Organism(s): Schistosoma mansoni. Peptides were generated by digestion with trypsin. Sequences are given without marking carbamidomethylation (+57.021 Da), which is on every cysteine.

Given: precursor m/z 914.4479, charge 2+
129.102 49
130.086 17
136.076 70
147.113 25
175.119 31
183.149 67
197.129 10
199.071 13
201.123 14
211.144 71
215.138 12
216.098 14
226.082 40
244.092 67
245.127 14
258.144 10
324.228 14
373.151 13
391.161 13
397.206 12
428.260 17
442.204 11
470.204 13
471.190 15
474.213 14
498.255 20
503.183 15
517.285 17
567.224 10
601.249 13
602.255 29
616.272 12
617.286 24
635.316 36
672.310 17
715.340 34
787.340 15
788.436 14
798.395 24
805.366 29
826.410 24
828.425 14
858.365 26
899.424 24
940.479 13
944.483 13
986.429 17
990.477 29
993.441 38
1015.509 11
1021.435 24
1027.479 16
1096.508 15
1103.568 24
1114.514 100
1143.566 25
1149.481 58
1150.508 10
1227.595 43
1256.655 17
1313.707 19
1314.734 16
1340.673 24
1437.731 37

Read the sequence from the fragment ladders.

Taking the precursor at m/z 914.4479 with its charge of 2+, we get a neutral mass of 1826.881 Da.

y series | from C-terminus | start H2O + H+ (19.018):
y1 147.113: +128.095 = K
y3 397.206: +250.093 = a gap (could be S + Y, in either order)
y4 498.255: +101.049 = T
y5 635.316: +137.061 = H
y7 899.424: +264.108 = a gap (could be T + Y, in either order)
y8 1027.479: +128.055 = Q
y9 1114.514: +87.035 = S
y10 1227.595: +113.081 = L/I
y11 1340.673: +113.078 = L/I
y12 1437.731: +97.058 = P
Whole peptide (MH+) minus the last y ion: 390.16 = a gap that this step does not resolve

b ions, from the N-terminus, starting at a proton (1.007):
b2 244.092: +243.085 = a gap (could be D + Q, or E + N, or G + W, in either order)
b3 391.161: +147.069 = F

What the steps support is (243.085 Da)FPLLSQ(264.108 Da)HT(250.093 Da)K; they leave the rest open. Read L as L or I.

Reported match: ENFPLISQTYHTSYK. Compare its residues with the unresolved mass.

EN accounts for the 243.085 gap (calc. 243.086).
TY accounts for the 264.108 gap (calc. 264.111).
SY accounts for the 250.093 gap (calc. 250.095).
The peptide's calculated mass is 1826.884 Da.

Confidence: 0.99
Interpreted peaks:
147.113 y1
397.206 y3
498.255 y4
635.316 y5
899.424 y7
1027.479 y8
1114.514 y9
1227.595 y10
1340.673 y11
1437.731 y12
244.092 b2
391.161 b3
129.102 y1-H2O
130.086 y1-NH3
1096.508 y9-H2O
226.082 b2-H2O
373.151 b3-H2O
470.204 b4-H2O
471.190 b4-NH3
216.098 a2
324.228 int. PLI
136.076 imm Y